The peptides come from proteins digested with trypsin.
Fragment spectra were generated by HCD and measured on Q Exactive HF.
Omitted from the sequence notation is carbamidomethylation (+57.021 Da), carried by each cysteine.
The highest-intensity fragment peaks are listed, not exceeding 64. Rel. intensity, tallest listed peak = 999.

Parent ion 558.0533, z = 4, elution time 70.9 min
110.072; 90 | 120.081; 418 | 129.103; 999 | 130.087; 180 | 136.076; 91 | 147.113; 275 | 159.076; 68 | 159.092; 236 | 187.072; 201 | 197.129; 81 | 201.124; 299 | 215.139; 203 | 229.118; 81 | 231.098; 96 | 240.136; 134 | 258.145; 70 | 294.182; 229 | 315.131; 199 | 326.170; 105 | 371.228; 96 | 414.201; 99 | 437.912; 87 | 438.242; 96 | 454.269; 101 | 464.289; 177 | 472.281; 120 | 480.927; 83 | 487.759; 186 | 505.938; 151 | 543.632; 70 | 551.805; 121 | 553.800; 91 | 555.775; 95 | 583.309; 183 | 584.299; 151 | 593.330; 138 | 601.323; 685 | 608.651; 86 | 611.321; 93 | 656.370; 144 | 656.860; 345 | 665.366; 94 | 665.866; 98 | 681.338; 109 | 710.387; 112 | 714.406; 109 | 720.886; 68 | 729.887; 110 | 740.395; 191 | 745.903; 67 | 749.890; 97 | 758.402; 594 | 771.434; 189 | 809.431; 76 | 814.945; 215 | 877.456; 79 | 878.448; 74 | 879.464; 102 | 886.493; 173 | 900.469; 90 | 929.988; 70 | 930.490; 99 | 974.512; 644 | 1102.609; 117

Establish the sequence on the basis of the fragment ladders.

For the precursor at m/z 558.0533 in charge state 4+, the neutral mass is 2228.184 Da.

y series | from C-terminus | start H2O + H+ (19.018):
y1 147.113: +128.095 = K
y2 294.182: +147.069 = F
y4 464.289: +170.107 = maybe A + V, or G + L/I; order not shown
y5 593.330: +129.041 = E
y6 740.395: +147.065 = F
y7 877.456: +137.061 = H
y8 974.512: +97.056 = P
y9 1102.609: +128.097 = K
The last y ion falls 1126.58 short of MH+, which corresponds to a gap, not read here

The b ladder begins at 1.007 (a proton) and is read from the N-terminus:
b2 258.145: +257.138 = maybe E + K, or R + T; order not shown
b3 371.228: +113.083 = L/I
b4 472.281: +101.053 = T
b5 601.323: +129.042 = E
b6 714.406: +113.083 = L/I
b7 771.434: +57.028 = G
b8 900.469: +129.035 = E

The complement of y 1102.609 lies 227.12 from b 900.469: maybe A + R, or L/I + N, or Q + V; order not shown

Result: (257.138 Da)LTELGE(227.12 Da)KPHFE(170.107 Da)FK, incomplete where a mass is shown. Mass does not tell L from I, so L stands for either.

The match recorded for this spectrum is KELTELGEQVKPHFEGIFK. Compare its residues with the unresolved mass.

- KE: calculated 257.138, observed 257.138
- QV: calculated 227.127, observed 227.12
- GI: calculated 170.106, observed 170.107
Peptide mass: 2228.184 Da (calculated).

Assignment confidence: near certain, 99%
Assigned peaks: 110.072 = imm H, 120.081 = imm F, 129.103 = y1-H2O, 130.087 = y1-NH3, 147.113 = y1, 159.076 = int. GE-CO, 187.072 = int. GE, 197.129 = int. LT-H2O, 215.139 = int. LT, 231.098 = int. TE, 240.136 = b2-H2O, 258.145 = b2, 294.182 = y2, 315.131 = int. GEQ, 371.228 = b3, 414.201 = int. GEQV, 454.269 = b4-H2O, 464.289 = y4, 472.281 = b4, 487.759 = y8 2+, 505.938 = y13 3+, 543.632 = y14 3+, 551.805 = y9 2+, 553.800 = parent-NH3 4+, 583.309 = b5-H2O, 584.299 = b5-NH3, 593.330 = y5, 601.323 = b5, 656.370 = y11-H2O 2+, 656.860 = y11-NH3 2+, 665.366 = y11 2+, 665.866 = y11 2+ 13C, 681.338 = int. PHFEGI, 714.406 = b6, 720.886 = y12-H2O 2+, 729.887 = y12 2+, 740.395 = y6, 749.890 = y13-NH3 2+, 758.402 = y13 2+, 771.434 = b7, 814.945 = y14 2+, 877.456 = y7, 879.464 = y15 2+, 900.469 = b8, 929.988 = y16 2+, 930.490 = y16 2+ 13C, 974.512 = y8, 1102.609 = y9